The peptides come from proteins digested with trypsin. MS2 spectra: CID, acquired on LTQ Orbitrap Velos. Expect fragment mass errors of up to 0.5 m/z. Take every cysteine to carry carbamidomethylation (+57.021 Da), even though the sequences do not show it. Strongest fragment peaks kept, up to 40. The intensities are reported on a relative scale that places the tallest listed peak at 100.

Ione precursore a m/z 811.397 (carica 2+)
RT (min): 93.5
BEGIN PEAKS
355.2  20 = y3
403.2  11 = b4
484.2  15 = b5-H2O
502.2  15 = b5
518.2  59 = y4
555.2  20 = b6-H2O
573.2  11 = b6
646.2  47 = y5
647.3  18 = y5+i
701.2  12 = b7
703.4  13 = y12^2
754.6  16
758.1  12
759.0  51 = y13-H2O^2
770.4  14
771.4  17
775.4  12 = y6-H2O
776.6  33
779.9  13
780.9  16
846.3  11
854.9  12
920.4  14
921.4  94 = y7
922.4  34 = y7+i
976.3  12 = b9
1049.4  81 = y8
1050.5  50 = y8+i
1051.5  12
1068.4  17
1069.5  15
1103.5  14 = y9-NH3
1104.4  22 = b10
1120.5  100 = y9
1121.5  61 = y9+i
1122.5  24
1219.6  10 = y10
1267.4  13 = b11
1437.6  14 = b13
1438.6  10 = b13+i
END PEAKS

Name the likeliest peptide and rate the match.
SEADVAQQFQYAVR[+10.0083] (secure)

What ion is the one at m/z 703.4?
The ion observed at m/z 703.4 is y12^2. It represents the last 12 residues (ADVAQQFQYAVR), charge 2+.

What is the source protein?
Gamma-tubulin complex component 3 (TUBGCP3, Q96CW5), residues 24 to 37.

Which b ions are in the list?
b4, b5, b6, b7, b9, b10, b11 and b13.

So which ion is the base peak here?
The peak at m/z 1120.5 is the ion y9, which here means the last 9 residues (AQQFQYAVR), charge 1+.